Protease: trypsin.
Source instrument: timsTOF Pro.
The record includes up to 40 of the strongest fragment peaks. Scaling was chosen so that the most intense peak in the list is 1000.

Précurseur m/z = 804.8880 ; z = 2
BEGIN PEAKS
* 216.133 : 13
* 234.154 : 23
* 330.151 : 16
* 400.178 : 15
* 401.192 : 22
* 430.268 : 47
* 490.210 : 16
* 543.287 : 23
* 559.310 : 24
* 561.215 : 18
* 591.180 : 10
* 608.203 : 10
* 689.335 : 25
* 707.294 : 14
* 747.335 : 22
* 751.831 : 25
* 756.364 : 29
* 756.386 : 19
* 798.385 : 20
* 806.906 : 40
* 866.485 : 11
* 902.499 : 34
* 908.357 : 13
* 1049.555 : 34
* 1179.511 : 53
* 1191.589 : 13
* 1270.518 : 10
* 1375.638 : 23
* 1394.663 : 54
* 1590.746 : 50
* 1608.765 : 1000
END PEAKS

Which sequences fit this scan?
VDNAC(+57.02)FSQKEPVSK
Match confidence: 99%

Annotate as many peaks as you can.
216.133 y2-H2O; 400.178 b4; 430.268 y4; 559.310 y5; 689.335 y12-NH3++; 707.294 b6; 902.499 y8; 1049.555 y9; 1179.511 b10; 1191.589 y10-H2O; 1375.638 b12; 1394.663 y12; 1608.765 precursor